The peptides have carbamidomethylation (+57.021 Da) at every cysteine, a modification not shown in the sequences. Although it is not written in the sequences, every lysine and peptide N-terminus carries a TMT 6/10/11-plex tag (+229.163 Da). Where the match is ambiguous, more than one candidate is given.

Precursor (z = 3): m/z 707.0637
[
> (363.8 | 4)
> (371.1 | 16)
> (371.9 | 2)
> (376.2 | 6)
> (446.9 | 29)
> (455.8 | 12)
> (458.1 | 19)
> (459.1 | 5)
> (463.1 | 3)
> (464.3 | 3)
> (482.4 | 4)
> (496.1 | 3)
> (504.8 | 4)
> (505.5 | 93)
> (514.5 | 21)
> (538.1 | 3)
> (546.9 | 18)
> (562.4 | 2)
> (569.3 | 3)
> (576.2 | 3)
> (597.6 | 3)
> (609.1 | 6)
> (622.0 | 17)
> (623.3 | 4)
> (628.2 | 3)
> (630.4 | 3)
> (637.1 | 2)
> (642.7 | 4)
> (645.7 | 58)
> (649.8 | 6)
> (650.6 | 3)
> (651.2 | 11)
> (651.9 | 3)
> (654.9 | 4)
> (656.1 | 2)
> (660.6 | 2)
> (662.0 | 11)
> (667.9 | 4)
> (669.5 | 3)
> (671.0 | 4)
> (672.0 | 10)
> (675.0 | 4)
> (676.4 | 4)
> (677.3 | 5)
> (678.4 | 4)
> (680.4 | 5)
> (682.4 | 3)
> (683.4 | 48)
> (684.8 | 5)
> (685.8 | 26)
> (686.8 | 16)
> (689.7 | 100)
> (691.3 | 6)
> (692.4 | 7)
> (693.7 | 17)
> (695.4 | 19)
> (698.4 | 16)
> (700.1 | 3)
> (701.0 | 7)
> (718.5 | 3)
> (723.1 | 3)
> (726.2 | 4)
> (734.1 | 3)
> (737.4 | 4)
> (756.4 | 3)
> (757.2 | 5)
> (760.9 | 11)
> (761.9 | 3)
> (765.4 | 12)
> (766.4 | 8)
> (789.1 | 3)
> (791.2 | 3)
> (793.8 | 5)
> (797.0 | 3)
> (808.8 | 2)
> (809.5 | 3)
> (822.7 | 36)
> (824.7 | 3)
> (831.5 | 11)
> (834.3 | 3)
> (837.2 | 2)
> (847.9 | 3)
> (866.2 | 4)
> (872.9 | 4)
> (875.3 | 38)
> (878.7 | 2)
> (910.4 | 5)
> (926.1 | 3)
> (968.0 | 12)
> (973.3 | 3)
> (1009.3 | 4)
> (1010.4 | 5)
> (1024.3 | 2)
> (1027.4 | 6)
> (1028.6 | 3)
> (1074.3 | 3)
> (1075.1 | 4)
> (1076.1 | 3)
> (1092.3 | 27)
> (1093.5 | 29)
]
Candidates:
1. LAAAVATTVPFSATMSPVR 0.90
Modified residues: only the fixed ones
Formula: C92[13C]4H160N23[15N]O27S
Calculated mass: 2118.1710 Da
Matched intensity: 28%
Bonds covered: 4 of 18
Source protein: Oxysterol-binding protein-related protein 6 (Osbpl6, Q8BXR9)
Position in protein: 347-365
Marked peaks:
371.1,y3
458.1,y4
1092.3,y10
546.9,y10 2+
726.2,b6
1027.4,b9
514.5,b9 2+
831.5,b15 2+
875.3,b16 2+
505.5,b9-H2O 2+
698.4,a6
371.9,y3 13C
459.1,y4 13C
1028.6,b9 13C

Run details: Organism: Mus musculus. Enzymatic digestion was performed using trypsin. The experiment used CID for fragmentation. MS2 resolution: low (0.5 m/z tolerance).